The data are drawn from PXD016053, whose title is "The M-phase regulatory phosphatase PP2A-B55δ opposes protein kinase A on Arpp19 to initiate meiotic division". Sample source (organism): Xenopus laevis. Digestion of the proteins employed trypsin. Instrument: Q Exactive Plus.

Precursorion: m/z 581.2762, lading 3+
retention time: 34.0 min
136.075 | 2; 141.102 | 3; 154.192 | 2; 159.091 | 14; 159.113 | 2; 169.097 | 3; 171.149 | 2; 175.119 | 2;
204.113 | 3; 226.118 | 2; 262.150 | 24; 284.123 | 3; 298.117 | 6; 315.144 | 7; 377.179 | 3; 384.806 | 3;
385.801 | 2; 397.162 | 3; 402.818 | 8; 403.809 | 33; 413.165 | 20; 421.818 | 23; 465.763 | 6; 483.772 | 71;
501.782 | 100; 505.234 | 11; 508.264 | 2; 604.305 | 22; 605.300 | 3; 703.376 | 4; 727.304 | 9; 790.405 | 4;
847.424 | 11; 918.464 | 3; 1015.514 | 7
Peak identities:
m/z 175.12: y1
m/z 262.15: y2
m/z 377.18: y3
m/z 505.23: y4
m/z 604.31: y5
m/z 703.38: y6
m/z 790.41: y7
m/z 847.42: y8
m/z 918.46: y9
m/z 1015.51: y10
m/z 508.26: y10 2+
m/z 315.14: b2
m/z 727.30: b6
m/z 298.12: b2-NH3
m/z 226.12: int PAG
m/z 284.12: int PGE
m/z 413.17: int PGEE
m/z 159.09: immonium W
Candidate: WQPGEEPAGSVVQDSR, very high, 99%
Modified residues: none
Chemical formula: C74H112N22O27
Theoretical neutral mass: 1740.8067 Da
Intensity explained: 36%
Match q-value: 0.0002
Measured neutral mass: 1740.807 Da